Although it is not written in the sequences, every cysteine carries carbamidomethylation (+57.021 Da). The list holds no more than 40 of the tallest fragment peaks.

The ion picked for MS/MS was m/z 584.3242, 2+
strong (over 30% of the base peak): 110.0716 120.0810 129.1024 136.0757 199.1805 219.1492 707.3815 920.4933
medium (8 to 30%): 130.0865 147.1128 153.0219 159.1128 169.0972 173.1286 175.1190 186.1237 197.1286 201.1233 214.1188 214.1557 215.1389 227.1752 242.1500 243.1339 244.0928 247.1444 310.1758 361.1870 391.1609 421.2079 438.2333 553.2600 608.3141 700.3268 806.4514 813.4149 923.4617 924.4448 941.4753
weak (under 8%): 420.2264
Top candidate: IIQLFDQYK
Confidence: 0.99
Close rivals: n/a
PTMs: none
Molecular formula: C56H86N12O15
Mass error: +0.2 ppm
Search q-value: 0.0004
Protein's organism: Spodoptera frugiperda
Neutral mass: 1166.634 Da
Order taken from the database: none
What each peak is:
- imm(F), 120.0810
- a_2, 199.1805
- imm(Y), 136.0757
- y_1-H2O, 129.1024
- y_1, 147.1128
- y_6, 813.4149
- y_5, 700.3268
- y_7-NH3, 924.4448
- y_7-H2O, 923.4617
- b_2, 227.1752
- y_2, 310.1758
- y_1-NH3, 130.0865
- y_3-NH3, 421.2079
- y_4, 553.2600
- int(DQ), 244.0928
- int(IQ), 242.1500
- int(FDQ), 391.1609
- y_3, 438.2333
- y_7, 941.4753
- int(IQ-CO), 214.1557
- y_3-H2O, 420.2264

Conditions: The study covers Spodoptera frugiperda and Trichoplusia ni. Conditions of this sample: strain: Sf21; material: cells; extract: tryptic peptides, high pH reversed-phase prefractionated; method: MaxQuant Andromeda peak list, HCD FTMS. The proteins underwent trypsin digestion. Peaks come from MaxQuant's processed lists, in which most multiply charged fragments are given as 1+.